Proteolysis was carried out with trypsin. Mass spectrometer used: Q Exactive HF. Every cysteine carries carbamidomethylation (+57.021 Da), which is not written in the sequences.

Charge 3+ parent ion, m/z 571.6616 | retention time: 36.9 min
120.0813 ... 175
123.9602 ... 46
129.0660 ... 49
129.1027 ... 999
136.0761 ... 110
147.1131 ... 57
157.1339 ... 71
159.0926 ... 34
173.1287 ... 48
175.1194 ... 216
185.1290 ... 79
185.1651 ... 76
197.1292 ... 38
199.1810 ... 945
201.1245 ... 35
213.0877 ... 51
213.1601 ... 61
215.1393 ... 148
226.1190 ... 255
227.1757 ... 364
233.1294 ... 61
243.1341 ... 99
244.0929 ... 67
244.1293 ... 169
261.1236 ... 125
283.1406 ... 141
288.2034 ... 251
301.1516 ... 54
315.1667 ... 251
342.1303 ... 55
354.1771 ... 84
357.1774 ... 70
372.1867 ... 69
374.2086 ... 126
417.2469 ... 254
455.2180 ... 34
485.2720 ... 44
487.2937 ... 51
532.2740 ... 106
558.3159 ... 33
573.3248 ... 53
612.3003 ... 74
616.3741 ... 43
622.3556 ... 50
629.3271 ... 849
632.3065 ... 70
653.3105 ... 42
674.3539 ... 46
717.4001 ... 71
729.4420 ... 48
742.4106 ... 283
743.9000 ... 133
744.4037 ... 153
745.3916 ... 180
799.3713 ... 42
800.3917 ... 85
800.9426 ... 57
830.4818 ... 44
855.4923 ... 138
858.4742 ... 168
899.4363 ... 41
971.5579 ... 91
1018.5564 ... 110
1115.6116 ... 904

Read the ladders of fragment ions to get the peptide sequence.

The neutral mass is 1711.963 Da for the 3+ precursor at m/z 571.6616.

y series read C-terminus first; origin at water plus a proton (19.018):
y1 175.1194: +156.1016 = R
y2 288.2034: +113.0840 = L/I
y3 417.2469: +129.0435 = E
y4 532.2740: +115.0271 = D
y5 629.3271: +97.0531 = P
y6 742.4106: +113.0835 = L/I
y7 855.4923: +113.0817 = L/I
y8 1018.5564: +163.0641 = Y
y9 1115.6116: +97.0552 = P
Gap between the last y ion and the whole peptide (MH+): 597.36 = an unread stretch

The b ladder begins at 1.007 (a proton) and is read from the N-terminus:
b2 227.1757: +226.1684 = a gap consistent with L/I + L/I
b? 858.4742: +631.2985 = an unread stretch
b? 971.5579: +113.0837 = L/I

The complement of y 1115.6116 lies 371.19 from b 227.1757: an unread stretch

Reading, N- to C-terminus: (226.1684 Da)(371.19 Da)PYLLPDELR (unresolved stretches are given as masses). Read L as L or I.

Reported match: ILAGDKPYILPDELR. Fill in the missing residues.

226.1684 Da is IL, whose residues add up to 226.168.
371.19 Da is AGDK, whose residues add up to 371.180.
The whole peptide comes to 1711.951 Da, against 1711.963 measured.

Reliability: very strong, 99%
What each peak is:
| m/z | ion |
|---|---|
| 129.07 | int(AG) |
| 136.08 | imm(Y) |
| 157.13 | int(LA-CO) |
| 175.12 | y1 |
| 185.13 | int(LA) |
| 199.18 | a2 |
| 213.09 | int(PD) |
| 215.14 | int(EL-CO) |
| 227.18 | b2 |
| 233.13 | int(PY-CO) |
| 243.13 | int(EL) |
| 244.09 | int(AGD) |
| 244.13 | int(DK) |
| 261.12 | int(PY) |
| 288.20 | y2 |
| 301.15 | int(GDK) |
| 315.17 | y5²⁺ |
| 342.13 | int(PDE) |
| 357.18 | int(LAGD) |
| 372.19 | int(AGDK) |
| 374.21 | int(PYI) |
| 417.25 | y3 |
| 455.22 | int(LPDE) |
| 487.29 | int(PYIL) |
| 532.27 | y4 |
| 612.30 | y5-NH3 |
| 622.36 | y10²⁺ |
| 629.33 | y5 |
| 742.41 | y6 |
| 743.90 | y13²⁺ |
| 744.40 | y13²⁺ 13C |
| 830.48 | a8 |
| 855.49 | y7 |
| 858.47 | b8 |
| 971.56 | b9 |
| 1018.56 | y8 |
| 1115.61 | y9 |